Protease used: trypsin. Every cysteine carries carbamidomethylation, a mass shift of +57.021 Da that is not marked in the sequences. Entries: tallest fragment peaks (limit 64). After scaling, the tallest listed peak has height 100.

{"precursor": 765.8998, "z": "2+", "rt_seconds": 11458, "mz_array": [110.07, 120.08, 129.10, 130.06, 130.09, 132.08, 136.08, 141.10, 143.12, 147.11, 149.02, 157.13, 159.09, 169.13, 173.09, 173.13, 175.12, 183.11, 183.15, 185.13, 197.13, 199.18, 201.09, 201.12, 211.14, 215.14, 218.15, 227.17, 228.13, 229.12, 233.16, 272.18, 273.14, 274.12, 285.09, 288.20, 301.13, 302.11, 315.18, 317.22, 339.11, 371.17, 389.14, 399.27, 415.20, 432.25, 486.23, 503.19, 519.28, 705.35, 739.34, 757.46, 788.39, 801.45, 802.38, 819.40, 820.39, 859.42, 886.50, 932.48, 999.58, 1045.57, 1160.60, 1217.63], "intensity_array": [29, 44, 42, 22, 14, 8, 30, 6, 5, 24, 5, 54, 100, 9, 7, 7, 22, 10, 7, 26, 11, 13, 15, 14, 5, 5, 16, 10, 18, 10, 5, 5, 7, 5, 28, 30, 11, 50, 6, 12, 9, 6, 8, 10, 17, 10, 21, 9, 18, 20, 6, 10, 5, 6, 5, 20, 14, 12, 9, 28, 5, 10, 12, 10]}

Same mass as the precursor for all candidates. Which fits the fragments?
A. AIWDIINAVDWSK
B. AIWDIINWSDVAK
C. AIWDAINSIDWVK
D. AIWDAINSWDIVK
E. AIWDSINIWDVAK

The answer is B. b and y ion matches: 8 for A, 12 for B, 5 for C, 5 for D and 8 for E.

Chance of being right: 99%
Peaks accounted for:
y1: 147.11
y2: 218.15
y3: 317.22
y4: 432.25
y5: 519.28
y6: 705.35
y7: 819.40
y8: 932.48
y9: 1045.57
y10: 1160.60
b2: 185.13
b4: 486.23
y1-H2O: 129.10
y1-NH3: 130.09
y2-NH3: 201.12
y7-NH3: 802.38
a2: 157.13
int(WSD): 389.14
int(IWD): 415.20
int(NWSD): 503.19
W immonium: 159.09